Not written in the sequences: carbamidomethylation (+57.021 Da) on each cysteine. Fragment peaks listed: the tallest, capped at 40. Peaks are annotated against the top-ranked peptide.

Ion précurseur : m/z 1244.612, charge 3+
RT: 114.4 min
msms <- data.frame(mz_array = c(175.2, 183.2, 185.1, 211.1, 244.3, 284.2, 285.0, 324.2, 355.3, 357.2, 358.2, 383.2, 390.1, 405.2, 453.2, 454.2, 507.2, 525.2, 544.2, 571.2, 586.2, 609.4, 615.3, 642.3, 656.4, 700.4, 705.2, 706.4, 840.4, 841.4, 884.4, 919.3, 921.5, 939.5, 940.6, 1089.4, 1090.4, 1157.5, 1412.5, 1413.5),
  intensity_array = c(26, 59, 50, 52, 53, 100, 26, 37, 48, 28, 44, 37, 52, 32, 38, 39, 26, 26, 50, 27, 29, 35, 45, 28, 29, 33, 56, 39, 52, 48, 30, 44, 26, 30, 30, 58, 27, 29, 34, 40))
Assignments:
390.1,y(3)
705.2,y(5)
919.3,y(7)
1089.4,y(9)
1412.5,y(12)
185.1,b(2)
284.2,b(3)
383.2,b(4)
571.2,b(6)
642.3,b(7)
884.4,b(9)
1090.4,y(9) iso1
Putative peptide: LAVVSTANQDSPLM[Oxidation]GEAISGASGFPILGLDVWEHAY (0.90)
Mods: oxidation on M14
Calculated monoisotopic mass: 3730.8189 Da
Intensity explained: 34%
Cleavages seen: 11 of 35
Peptide ends: one end was not made by the enzyme
Stretches of unproven order: L1-A2, S5-T6, N8-Q9, D10-F24, P25-L27, G28-L29, D30-V31, W32-E33, H34-Y36

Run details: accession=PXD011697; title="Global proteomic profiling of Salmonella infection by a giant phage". Sample organism: Salmonella phage SPN3US. The sample: material: cells; medium: M9CA medium with glucose. The proteins underwent trypsin digestion. Acquired on Orbitrap Fusion Lumos. The fragment scans are low resolution (about ±0.5 m/z).